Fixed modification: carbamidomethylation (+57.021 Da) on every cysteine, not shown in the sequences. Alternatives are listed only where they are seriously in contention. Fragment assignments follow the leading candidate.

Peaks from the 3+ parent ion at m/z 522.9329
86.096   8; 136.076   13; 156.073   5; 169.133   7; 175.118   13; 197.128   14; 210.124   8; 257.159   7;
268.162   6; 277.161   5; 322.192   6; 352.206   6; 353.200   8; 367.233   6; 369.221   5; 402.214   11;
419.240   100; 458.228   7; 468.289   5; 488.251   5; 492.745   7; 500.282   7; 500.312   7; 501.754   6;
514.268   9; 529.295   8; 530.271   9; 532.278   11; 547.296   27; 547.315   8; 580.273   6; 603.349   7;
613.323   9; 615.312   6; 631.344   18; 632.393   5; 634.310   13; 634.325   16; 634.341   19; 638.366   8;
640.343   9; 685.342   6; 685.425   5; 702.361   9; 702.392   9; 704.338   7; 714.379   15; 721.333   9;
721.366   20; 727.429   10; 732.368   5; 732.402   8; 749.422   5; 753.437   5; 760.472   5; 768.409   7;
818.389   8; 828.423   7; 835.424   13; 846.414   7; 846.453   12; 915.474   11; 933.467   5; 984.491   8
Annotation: 136.076 = immonium Y, 169.133 = a2, 175.118 = y1, 197.128 = b2, 210.124 = y3^2+, 322.192 = y2, 367.233 = b4, 402.214 = y3-NH3, 419.240 = y3, 468.289 = b5, 530.271 = y4-NH3, 532.278 = internal PVATY, 547.296 = y4, 603.349 = a6, 613.323 = b6-H2O, 631.344 = b6, 634.325 = y5, 704.338 = y6-NH3, 714.379 = b7-H2O, 721.366 = y6, 732.402 = b7, 818.389 = y7-NH3, 828.423 = b8-H2O, 933.467 = b9
Best candidate: VPVATYTNSSQPFR
Conf.: 0.98
Modifications: none
Formula: C70H107N19O22
Calculated monoisotopic mass: 1565.7838 Da
Precursor error: -4.4 ppm
Share of listed intensity explained: 53%
Bonds covered: 11 of 13
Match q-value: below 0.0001

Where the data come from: This one is from Homo sapiens. Enzyme: trypsin. These spectra were measured on TripleTOF 5600.